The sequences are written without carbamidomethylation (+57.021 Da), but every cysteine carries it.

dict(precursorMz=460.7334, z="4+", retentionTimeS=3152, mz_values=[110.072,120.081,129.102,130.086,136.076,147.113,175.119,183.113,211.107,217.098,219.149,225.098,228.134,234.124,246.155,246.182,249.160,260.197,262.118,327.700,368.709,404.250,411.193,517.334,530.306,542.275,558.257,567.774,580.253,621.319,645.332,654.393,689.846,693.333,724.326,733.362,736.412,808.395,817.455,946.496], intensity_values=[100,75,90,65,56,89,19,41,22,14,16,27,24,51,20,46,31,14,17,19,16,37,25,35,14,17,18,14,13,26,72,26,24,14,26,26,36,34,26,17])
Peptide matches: {"LNFSHGTHEYHLGTVK": 0.99}
Modifications: none
Chemical formula: C83H122N24O24
Calculated mass: 1838.9064 Da
Share of listed intensity explained: 66%
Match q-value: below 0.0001
Protein match: Pyruvate kinase (DPMN_181123, A0A9D4I507)
Protein positions: 130-145
Observed mass: 1838.904 Da
Peaks accounted for: immonium H 110.072 | y1-H2O 129.102 | y1 147.113 | immonium F 120.081 | y1-NH3 130.086 | immonium Y 136.076 | int(NF-CO) 234.124 | y2 246.182 | y4 404.250 | y5 517.334 | int(SH) 225.098 | y13++ 733.362 | y6 654.393 | y11++ 621.319 | y7 817.455 | b2 228.134 | y12++ 689.846 | b2-NH3 211.107 | y6++ 327.700 | y8 946.496 | int(NF) 262.118

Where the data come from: The sample was sourced from Dreissena rostriformis bugensis. Enzyme: trypsin. The mass spectrometer was Q Exactive HF-X.